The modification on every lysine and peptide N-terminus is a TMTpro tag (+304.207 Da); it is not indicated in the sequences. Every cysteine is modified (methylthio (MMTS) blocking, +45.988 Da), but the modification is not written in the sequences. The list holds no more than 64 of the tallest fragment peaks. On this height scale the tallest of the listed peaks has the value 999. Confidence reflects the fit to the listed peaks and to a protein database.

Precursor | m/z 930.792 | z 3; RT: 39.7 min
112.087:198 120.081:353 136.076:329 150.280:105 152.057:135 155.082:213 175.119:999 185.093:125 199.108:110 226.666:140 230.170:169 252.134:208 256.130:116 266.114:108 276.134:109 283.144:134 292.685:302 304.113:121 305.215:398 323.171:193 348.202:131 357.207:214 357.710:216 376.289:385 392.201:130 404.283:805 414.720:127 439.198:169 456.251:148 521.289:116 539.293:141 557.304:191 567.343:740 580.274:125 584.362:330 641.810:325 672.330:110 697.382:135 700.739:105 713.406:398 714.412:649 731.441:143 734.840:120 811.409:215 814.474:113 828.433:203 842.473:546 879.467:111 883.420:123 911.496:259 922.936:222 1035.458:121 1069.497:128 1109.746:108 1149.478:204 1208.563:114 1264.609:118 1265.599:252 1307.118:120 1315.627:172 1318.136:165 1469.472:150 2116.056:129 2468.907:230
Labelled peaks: 112.09 [imm(R-NH3)], 120.08 [imm(F)], 136.08 [imm(Y)], 155.08 [internal PG], 175.12 [y1], 185.09 [internal SP], 252.13 [internal PPG], 276.13 [internal FQ], 292.69 [y5++], 305.22 [intact tag], 323.17 [internal PPGA], 348.20 [y6-H2O++], 357.21 [y6++], 376.29 [a1], 404.28 [b1], 414.72 [y7++], 439.20 [internal YFQ], 567.34 [b2], 584.36 [y5], 641.81 [y13++], 713.41 [y6], 714.41 [b3], 734.84 [y15++], 811.41 [y7-NH3], 814.47 [a4], 828.43 [y7], 842.47 [b4], 911.50 [b5-H2O], 922.94 [y20-NH3++], 1208.56 [y12-NH3], 1264.61 [y13-H2O]
Peptide matches:
#1 VYFQSPPGAAGEGPGGADDEGPVRR, probable, 90%
Mods: only the fixed ones
Calculated mass: 2789.3694 Da
Explained intensity: 67%
Bond coverage: 10 of 24
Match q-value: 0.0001
From protein: Protein phosphatase 1 regulatory subunit 14B (PPP1R14B, Q96C90)
Species: Homo sapiens
Observed mass: 2789.354 Da

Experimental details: Organism of origin: Homo sapiens. Experimental condition: strain: LNCaP; material: nuclear lysate. Proteins were digested with trypsin. Data were collected with HCD fragmentation on Orbitrap Exploris 480.